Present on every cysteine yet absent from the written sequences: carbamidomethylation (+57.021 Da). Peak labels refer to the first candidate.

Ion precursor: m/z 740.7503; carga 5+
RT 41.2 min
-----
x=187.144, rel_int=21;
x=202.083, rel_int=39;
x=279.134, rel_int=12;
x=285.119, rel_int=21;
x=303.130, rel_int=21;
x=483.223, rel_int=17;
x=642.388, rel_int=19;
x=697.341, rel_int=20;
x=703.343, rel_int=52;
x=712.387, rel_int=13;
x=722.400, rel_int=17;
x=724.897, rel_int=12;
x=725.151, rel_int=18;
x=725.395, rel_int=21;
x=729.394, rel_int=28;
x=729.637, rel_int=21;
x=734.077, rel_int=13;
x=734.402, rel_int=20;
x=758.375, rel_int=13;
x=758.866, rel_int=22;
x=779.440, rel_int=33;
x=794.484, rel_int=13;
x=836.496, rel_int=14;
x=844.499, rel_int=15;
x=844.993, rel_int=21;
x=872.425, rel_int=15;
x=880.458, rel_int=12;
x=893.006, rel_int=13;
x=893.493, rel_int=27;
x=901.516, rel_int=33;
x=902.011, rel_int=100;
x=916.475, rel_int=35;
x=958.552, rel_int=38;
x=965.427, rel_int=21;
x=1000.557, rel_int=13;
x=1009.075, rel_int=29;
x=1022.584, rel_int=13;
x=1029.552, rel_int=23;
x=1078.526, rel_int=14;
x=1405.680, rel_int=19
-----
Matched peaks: y(8) 872.425, y(13) 1405.680, y(13)(2+) 703.343, y(16)(2+) +LLQ 880.458, y(33)(5+) 697.341, y(14)-H2O(2+) 758.375, y(14)-NH3(2+) 758.866
First choice: CGNSWGPVFGASGGTTQEFLLQPGEHIDTISGSHR (0.60)

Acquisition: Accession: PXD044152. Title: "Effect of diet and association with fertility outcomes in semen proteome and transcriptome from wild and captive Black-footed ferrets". Species sampled: Mustela nigripes. The digest was prepared with trypsin.